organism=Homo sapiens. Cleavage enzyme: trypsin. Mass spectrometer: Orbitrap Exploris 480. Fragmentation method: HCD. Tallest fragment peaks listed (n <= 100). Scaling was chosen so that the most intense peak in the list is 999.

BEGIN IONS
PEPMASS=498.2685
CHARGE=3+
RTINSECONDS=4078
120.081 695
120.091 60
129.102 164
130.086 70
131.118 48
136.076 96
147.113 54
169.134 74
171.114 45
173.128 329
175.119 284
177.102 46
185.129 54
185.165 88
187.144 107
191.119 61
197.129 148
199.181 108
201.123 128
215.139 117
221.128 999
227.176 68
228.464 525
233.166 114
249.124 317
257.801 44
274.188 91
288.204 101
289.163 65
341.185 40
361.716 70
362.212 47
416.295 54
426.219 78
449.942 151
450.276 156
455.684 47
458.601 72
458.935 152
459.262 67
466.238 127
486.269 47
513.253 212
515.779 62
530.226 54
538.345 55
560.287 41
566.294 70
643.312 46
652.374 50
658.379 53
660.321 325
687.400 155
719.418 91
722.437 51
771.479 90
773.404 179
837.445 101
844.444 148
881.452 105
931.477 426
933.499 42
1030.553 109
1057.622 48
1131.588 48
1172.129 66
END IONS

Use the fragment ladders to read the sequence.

The precursor ion at m/z 498.2685 carries charge 3+, so its neutral mass is 1491.784 Da.

y series, read from the C-terminus, beginning at water plus a proton (19.018):
y1 175.119: +156.101 = R
y2 289.163: +114.044 = N
y3 426.219: +137.056 = H
y4 513.253: +87.034 = S
y5 660.321: +147.068 = F
y6 773.404: +113.083 = L/I
y7 844.444: +71.040 = A
y8 931.477: +87.033 = S
y9 1030.553: +99.076 = V
y10 1131.588: +101.035 = T
From the final y ion to the whole peptide (MH+): 361.20 = an open gap

b ions, from the N-terminus, starting at a proton (1.007):
b2 249.124: +248.117 = tentatively F + T, order unknown
b3 362.212: +113.088 = L/I

That gives [248.117 Da]LTVSALFSHNR; these steps do not settle the rest. L is written for L/I.

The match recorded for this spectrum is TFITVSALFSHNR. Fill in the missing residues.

248.117 Da is TF, whose residues add up to 248.116.
Total: 1491.783 Da calculated, 1491.784 Da from the precursor.

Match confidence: almost certain, 99%
Peak annotations:
| m/z | ion |
|---|---|
| 175.119 | y1 |
| 289.163 | y2 |
| 426.219 | y3 |
| 513.253 | y4 |
| 660.321 | y5 |
| 773.404 | y6 |
| 844.444 | y7 |
| 931.477 | y8 |
| 466.238 | y8²⁺ |
| 1030.553 | y9 |
| 515.779 | y9²⁺ |
| 1131.588 | y10 |
| 566.294 | y10²⁺ |
| 249.124 | b2 |
| 362.212 | b3 |
| 221.128 | a2 |
| 173.128 | int(TV-CO) |
| 185.129 | int(AL) |
| 187.144 | int(IT-CO) |
| 197.129 | int(IT-H2O) |
| 201.123 | int(TV) |
| 215.139 | int(IT) |
| 120.081 | F immonium |